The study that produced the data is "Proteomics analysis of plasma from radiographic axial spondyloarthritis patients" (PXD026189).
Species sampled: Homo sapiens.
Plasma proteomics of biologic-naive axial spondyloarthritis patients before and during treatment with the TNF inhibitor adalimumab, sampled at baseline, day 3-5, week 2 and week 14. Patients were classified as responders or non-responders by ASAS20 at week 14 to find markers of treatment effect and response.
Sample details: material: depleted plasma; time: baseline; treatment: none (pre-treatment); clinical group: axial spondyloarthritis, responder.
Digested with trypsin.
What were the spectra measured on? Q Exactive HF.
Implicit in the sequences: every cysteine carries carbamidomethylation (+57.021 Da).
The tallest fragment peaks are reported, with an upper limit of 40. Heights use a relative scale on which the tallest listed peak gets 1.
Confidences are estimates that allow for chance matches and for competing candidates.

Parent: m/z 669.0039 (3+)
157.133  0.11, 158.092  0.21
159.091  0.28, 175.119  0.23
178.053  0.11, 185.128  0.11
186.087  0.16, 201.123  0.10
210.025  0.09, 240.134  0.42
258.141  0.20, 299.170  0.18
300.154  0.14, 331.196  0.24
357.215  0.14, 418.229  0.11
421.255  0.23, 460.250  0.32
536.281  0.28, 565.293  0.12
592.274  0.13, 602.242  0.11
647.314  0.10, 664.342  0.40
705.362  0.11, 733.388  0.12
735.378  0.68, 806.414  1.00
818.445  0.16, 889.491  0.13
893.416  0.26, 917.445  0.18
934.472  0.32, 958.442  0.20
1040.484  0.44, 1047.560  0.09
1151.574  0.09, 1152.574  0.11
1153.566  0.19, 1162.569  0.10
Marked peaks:
ion	m/z
y7	806.414
y6	735.378
b3-H2O	240.134
y5	664.342
y8	934.472
y4	536.281
y1	175.119
y3	421.255
y1-NH3	158.092
b10	958.442
b3	258.141
internal VQA	299.170
y8-NH3	917.445
internal AN[+0.9840]L	300.154
b4	357.215
internal SL	201.123
y5-NH3	647.314
y10	1162.569
y9	1047.560
Hits:
1. GSLVQASEAN[+0.9840]LQAAQDFVR: 75%
2. GSLVQ[+0.9840]ASEANLQAAQDFVR: 20%
Too few site-determining ions to place the modification firmly.
Protein: Inter-alpha-trypsin inhibitor heavy chain H1 (ITIH1, P19827) | Position in protein: 342-360 | Species: Homo sapiens